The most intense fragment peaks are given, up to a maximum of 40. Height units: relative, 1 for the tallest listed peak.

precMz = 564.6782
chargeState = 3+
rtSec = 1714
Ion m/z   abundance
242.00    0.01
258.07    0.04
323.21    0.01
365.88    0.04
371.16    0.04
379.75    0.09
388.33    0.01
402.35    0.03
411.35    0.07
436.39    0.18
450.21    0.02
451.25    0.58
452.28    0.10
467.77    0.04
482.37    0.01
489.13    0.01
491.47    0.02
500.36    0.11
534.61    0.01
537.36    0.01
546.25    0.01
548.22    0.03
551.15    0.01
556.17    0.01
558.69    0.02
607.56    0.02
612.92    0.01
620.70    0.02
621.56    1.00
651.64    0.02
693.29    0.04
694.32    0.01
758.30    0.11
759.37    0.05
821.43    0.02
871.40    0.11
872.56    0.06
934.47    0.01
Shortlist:
#1 (+304.21)-ENPILQELK(+304.21) [99%]
Elemental formula: C62[13C]14H130N18[15N]2O22
Mass error: +2.9 ppm
Matched intensity: 88%
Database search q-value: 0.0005
Protein: Ubiquitin-binding protein CUE5 (CUE5, Q08412)
Position in protein: 98-106
Species: Saccharomyces cerevisiae
Observed mass: 1691.013 Da
Order taken from the database: E1-N2, P3-I4, E7-L8
Fragment matches: 379.75 (b4²⁺); 402.35 (y4-H2O²⁺); 411.35 (y4²⁺); 436.39 (b5²⁺); 451.25 (y1); 452.28 (y1 13C); 467.77 (y5²⁺); 500.36 (b6²⁺); 548.22 (b2); 621.56 (b8²⁺); 693.29 (y3); 694.32 (y3 13C); 758.30 (b4); 759.37 (b4 13C); 821.43 (y4); 871.40 (b5); 872.56 (b5 13C); 934.47 (y5)

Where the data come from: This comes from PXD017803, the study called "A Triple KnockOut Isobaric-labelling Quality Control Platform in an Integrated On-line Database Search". The sample was prepared from Saccharomyces cerevisiae. Yeast digests labelled with TMTpro following the SL-TMT protocol; analysed on Orbitrap Fusion/Fusion Lumos by real-time search SPS-MS3 or high-resolution MS2. The proteins had been digested by trypsin. The data were collected using CID fragmentation. Fragments were measured at unit resolution, so match them within 0.5 m/z.